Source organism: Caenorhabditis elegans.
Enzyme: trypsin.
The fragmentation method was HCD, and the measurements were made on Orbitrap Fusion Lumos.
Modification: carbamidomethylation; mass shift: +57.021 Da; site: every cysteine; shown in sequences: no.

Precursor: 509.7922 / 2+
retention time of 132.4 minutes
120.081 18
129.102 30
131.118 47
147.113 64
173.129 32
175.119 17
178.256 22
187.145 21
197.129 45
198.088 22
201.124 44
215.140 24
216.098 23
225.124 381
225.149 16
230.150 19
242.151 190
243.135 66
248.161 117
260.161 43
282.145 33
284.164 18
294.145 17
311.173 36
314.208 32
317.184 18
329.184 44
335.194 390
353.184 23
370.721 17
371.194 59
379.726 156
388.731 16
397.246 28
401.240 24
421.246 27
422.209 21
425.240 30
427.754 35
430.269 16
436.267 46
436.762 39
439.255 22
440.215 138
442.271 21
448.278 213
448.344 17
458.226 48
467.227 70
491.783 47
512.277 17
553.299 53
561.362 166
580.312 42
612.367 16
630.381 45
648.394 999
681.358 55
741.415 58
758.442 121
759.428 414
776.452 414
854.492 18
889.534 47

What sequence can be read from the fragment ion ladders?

The uncharged mass of the precursor at m/z 509.7922 (2+) is 1017.570 Da.

y ladder, read from the C-terminal end, beginning with water plus a proton (19.018):
y1 147.113: +128.095 = K
y2 248.161: +101.048 = T
y3 335.194: +87.033 = S
y4 448.278: +113.084 = L/I
y5 561.362: +113.084 = L/I
y6 648.394: +87.032 = S
y7 776.452: +128.058 = Q
y8 889.534: +113.082 = L/I
Spacing between the final y ion and MH+: 129.04 = a mass that would fit E

We read the b series from the N-terminus, starting from a proton (1.007):
b2 243.135: +242.128 = a gap (could be E + L/I, or K + N, in either order)
b3 371.194: +128.059 = Q
b4 458.226: +87.032 = S

These singly charged ions give only part of the sequence: [gap 129.04]LQSLLSTK. Leu and Ile weigh the same, so both are written L.

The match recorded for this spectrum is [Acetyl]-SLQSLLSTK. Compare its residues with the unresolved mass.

[Acetyl]-S accounts for the 129.04 gap (calc. 129.043).
Total: 1017.571 Da calculated, 1017.570 Da from the precursor.

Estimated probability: 99%
Peak identities:
mz,ion
147.113,y1+
248.161,y2+
335.194,y3+
448.278,y4+
561.362,y5+
648.394,y6+
776.452,y7+
388.731,y7++
889.534,y8+
243.135,b2+
371.194,b3+
458.226,b4+
129.102,y1-H2O+
230.150,y2-H2O+
317.184,y3-H2O+
430.269,y4-H2O+
630.381,y6-H2O+
758.442,y7-H2O+
759.428,y7-NH3+
379.726,y7-H2O++
436.267,y8-H2O++
436.762,y8-NH3++
225.124,b2-H2O+
353.184,b3-H2O+
440.215,b4-H2O+
553.299,b5-H2O+
215.140,a2+
173.129,internal SL-CO
198.088,internal QS-H2O
201.124,internal SL
216.098,internal QS
242.151,internal LQ
311.173,internal LQS-H2O
314.208,internal SLL
329.184,internal LQS
401.240,internal SLLS
442.271,internal LQSL